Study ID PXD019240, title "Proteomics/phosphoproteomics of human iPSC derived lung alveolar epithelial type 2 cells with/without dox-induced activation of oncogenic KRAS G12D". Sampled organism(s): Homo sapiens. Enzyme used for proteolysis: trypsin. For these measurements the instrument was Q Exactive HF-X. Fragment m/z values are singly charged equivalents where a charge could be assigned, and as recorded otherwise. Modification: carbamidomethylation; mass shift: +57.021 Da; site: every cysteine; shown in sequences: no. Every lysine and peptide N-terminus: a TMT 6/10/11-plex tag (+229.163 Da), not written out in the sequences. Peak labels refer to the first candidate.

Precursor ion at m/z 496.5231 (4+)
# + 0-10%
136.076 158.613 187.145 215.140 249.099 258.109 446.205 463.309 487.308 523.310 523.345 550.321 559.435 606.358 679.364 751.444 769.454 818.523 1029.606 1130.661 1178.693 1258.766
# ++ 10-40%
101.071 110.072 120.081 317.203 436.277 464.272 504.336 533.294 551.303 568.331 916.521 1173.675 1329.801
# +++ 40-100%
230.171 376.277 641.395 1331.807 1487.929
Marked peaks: {"376.277": "y1", "504.336": "y2", "641.395": "y3", "769.454": "y4", "916.521": "y5", "1029.606": "y6", "1130.661": "y7", "317.203": "b1", "464.272": "b2", "551.303": "b3", "679.364": "b4", "487.308": "y2-17", "751.444": "y4-18", "533.294": "b3-18", "436.277": "a2", "523.310": "a3", "187.145": "int. TL-28", "215.140": "int. TL", "101.071": "Imm-Q", "110.072": "Imm-H", "120.081": "Imm-F", "230.171": "intact tag"}
Best match: SFSQSSTLFQHQK
Estimated probability: 99%
Mods: only the fixed ones
Calculated monoisotopic mass: 1982.0627 Da
Share of listed intensity explained: 61%
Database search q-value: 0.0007
From protein: Zinc finger protein 22 (ZNF22, P17026)
Taxon: Homo sapiens
Measured neutral mass: 1982.063 Da